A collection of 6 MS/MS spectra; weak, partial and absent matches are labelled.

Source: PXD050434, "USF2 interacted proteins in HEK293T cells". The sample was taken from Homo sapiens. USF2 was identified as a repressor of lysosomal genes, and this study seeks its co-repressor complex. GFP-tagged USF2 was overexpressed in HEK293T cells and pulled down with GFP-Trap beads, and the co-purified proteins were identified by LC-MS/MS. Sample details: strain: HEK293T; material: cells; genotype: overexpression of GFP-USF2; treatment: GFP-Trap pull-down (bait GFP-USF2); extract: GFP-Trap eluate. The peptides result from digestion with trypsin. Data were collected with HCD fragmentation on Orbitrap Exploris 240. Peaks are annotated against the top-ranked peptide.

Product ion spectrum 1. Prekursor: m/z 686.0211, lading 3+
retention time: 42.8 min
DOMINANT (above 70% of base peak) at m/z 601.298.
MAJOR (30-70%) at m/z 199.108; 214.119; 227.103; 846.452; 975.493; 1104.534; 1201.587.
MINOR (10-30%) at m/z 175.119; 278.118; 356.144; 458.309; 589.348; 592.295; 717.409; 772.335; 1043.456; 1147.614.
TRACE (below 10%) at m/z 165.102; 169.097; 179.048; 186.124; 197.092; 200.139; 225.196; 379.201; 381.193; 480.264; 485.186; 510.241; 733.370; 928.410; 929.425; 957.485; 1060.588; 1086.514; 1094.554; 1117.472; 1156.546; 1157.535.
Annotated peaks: 733.370 y6, 846.452 y7, 1060.588 y9, 1147.614 y10
Matches:
* LQN(-nh3)ELDNVSTLLEEAEKK, outside chance, 15%
* LQNELDN(-nh3)VSTLLEEAEKK, outside chance, 15%
Same sequence; the site is what is uncertain.

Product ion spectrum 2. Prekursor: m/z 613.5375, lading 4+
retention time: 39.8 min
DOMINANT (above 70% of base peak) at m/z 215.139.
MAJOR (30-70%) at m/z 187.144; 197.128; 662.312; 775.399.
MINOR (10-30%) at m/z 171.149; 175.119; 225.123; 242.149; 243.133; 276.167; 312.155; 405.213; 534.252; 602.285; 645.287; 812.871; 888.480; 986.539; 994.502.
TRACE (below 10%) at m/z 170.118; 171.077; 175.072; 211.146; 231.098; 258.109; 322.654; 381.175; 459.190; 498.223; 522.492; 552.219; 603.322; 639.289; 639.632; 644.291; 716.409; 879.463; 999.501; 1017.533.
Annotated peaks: 175.072 int. SS, 175.119 y1, 215.139 a2, 225.123 b2-H2O, 231.098 int. TE, 242.149 int. QL, 243.133 b2, 258.109 int. QE, 276.167 y2, 312.155 b3-H2O, 322.654 y5-H2O(2+), 405.213 y3, 498.223 y12(3+), 534.252 y4, 602.285 y15(3+), 644.291 y5-H2O, 645.287 y16(3+), 662.312 y5, 775.399 y6, 888.480 y7, 999.501 y8-H2O, 1017.533 y8
Matches:
* ELSSTEAQLHDAQELLQEETR and an aluminium ion in place of three protons (+23.958 Da), position not fixed by the fragments, probable, 90%

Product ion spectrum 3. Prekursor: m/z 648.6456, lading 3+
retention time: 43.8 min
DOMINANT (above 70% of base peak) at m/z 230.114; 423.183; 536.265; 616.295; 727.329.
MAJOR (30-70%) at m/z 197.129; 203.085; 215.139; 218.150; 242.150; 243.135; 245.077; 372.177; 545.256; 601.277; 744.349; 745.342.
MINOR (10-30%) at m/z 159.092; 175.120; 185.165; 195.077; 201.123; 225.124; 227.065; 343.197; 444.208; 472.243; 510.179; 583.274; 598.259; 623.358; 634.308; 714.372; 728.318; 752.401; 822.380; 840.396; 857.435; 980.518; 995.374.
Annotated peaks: 201.123 y2-NH3, 215.139 int. LE-CO, 218.150 y2, 225.124 int. LE-H2O, 227.065 int. ED(-h2o), 230.114 b2, 242.150 int. QL, 243.135 int. LE, 245.077 int. ED, 343.197 b3, 372.177 int. LEE, 444.208 y4, 472.243 b4, 545.256 y5, 583.274 b5-H2O, 601.277 b5, 616.295 y6, 714.372 b6, 727.329 y7-NH3, 728.318 y13-NH3(2+), 744.349 y7, 857.435 y8
Matches:
* TQLEELEDELQATED(-h2o)AK, uncertain, 50%
* TQLEELEDELQATE(-h2o)DAK, outside chance, 25%
* TQLEELEDELQAT(-h2o)EDAK, outside chance, 15%
Same sequence; the site is what is uncertain.

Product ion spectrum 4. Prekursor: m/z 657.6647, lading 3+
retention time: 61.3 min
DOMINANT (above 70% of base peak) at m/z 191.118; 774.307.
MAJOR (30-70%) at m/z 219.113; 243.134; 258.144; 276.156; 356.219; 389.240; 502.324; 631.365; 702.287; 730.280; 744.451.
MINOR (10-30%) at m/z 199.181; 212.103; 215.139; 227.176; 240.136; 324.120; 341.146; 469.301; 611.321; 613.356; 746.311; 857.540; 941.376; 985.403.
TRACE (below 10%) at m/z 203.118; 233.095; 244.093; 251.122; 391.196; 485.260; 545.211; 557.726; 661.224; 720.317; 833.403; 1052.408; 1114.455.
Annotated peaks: 191.118 a2, 199.181 int. LI-CO, 212.103 int. PN, 215.139 int. EL-CO, 219.113 b2, 227.176 int. LI, 233.095 int. MT, 243.134 int. EL, 244.093 int. NE, 258.144 y2-H2O, 276.156 y2, 341.146 int. PNE, 356.219 int. ELI, 389.240 y3, 469.301 int. LIEL, 485.260 int. ELIE, 502.324 y4, 613.356 y5-H2O, 631.365 y5, 661.224 b6, 744.451 y6, 746.311 a7, 774.307 b7, 857.540 y7, 985.403 b9, 1114.455 b10
Matches:
* AFMTADLPNELIELLEK and an aluminium ion in place of three protons (+23.958 Da), position not fixed by the fragments, probable, 90%

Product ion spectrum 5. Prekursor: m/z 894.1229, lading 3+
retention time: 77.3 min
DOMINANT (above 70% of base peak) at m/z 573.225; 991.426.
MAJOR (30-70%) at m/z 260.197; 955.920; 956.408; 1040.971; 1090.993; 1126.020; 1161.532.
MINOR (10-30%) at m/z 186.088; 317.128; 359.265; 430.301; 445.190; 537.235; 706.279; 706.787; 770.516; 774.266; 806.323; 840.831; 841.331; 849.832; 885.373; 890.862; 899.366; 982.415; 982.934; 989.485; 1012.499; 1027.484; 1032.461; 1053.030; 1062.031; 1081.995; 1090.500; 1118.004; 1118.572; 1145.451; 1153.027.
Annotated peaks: 186.088 b2, 260.197 y2, 317.128 b3, 359.265 y3, 430.301 y4, 445.190 b4, 706.279 b12(2+), 770.516 y8, 806.323 b14(2+), 840.831 b15-H2O(2+), 841.331 b15-NH3(2+), 849.832 b15(2+), 890.862 b16-NH3(2+), 899.366 b16(2+), 955.920 b17(2+), 982.415 b18-H2O(2+), 982.934 b18-NH3(2+), 991.426 b18(2+), 1012.499 y19(2+), 1032.461 b19-NH3(2+), 1040.971 b19(2+), 1053.030 y20-H2O(2+), 1062.031 y20(2+), 1081.995 b20-NH3(2+), 1090.500 b20(2+), 1090.993 b20(2+) iso1, 1118.572 y21(2+), 1126.020 b21(2+), 1145.451 b10, 1153.027 b22-NH3(2+), 1161.532 b22(2+)
Matches:
* NAMQIVGFM(ox)DHEAESVLAVVAAVLK with a sodium ion in place of a proton (+21.982 Da) (unlocalised), probable, 90%

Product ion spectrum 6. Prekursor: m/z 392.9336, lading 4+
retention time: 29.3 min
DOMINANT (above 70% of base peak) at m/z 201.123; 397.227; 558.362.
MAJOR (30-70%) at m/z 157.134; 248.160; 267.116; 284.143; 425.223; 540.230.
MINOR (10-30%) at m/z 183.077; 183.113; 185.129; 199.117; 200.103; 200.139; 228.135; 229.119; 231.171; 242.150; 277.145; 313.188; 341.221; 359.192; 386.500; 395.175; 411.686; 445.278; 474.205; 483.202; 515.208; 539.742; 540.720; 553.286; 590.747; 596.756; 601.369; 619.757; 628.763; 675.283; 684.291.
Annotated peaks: nothing assigned
Matches: no reliable match